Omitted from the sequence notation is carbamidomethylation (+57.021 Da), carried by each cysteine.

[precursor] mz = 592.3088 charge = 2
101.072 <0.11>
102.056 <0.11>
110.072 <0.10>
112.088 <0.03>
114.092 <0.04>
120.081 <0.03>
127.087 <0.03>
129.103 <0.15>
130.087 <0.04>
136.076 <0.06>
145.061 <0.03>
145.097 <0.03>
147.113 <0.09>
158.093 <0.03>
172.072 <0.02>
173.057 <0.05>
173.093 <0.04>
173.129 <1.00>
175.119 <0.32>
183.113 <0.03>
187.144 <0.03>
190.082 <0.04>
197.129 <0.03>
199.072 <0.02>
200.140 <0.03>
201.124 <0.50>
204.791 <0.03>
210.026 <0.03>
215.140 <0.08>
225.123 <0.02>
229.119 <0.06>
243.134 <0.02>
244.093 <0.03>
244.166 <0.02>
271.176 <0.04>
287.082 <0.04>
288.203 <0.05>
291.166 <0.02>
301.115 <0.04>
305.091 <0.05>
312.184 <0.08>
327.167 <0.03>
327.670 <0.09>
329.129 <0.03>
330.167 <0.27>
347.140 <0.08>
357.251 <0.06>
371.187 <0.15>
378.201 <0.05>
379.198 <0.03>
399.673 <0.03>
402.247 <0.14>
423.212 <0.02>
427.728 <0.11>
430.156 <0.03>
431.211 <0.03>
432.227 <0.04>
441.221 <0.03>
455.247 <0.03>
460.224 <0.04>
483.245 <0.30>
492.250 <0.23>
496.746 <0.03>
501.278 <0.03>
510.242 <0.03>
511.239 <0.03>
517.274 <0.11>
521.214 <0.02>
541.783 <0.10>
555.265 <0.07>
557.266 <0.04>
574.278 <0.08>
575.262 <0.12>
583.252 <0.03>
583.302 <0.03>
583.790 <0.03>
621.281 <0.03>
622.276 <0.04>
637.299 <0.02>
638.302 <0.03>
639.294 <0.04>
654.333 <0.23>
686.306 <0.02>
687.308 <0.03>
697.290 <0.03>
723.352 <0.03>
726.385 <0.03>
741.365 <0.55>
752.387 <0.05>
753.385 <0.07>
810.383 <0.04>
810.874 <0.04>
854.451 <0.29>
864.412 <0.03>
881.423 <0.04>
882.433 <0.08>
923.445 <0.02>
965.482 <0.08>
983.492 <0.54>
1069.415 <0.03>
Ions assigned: a2 = 173.129, y6 = 741.365, y8 = 983.492, b2 = 201.124, y1 = 175.119, y8-H2O++ = 483.245, y7 = 854.451, b3 = 330.167, y5 = 654.333, y8++ = 492.250, y6++ = 371.187, y3 = 402.247, y7++ = 427.728, immonium E = 102.056, y4 = 517.274, immonium H = 110.072, y9++ = 541.783, y5++ = 327.670, y8-H2O = 965.482, internal EL-CO = 215.140, internal VE = 229.119, y2 = 288.203, y2-NH3 = 271.176, p-NH3++ = 583.790, p-H2O++ = 583.302, y6-H2O = 723.352, immonium R-NH3 = 112.088, y1-NH3 = 158.093, b2-H2O = 183.113, internal EL = 243.134, internal EL-H2O = 225.123
Likeliest peptide: TVELSHDNIR 99%
Formula: C49H82N16O18; Theoretical neutral mass: 1182.5993 Da; Precursor mass error: +3.2 ppm; Intensity explained: 66%; Cleavages seen: 9 of 9; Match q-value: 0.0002; Taxon: Homo sapiens; Termini: one end was not made by the enzyme

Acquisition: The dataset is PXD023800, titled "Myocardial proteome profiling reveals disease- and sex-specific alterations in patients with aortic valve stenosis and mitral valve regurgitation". Sample species: Homo sapiens. The sample: run type: pooled QC; method: Q Exactive HF-X, label-free data-dependent acquisition, unfractionated. The peptides come from proteins digested with trypsin. Ion dissociation was performed by HCD.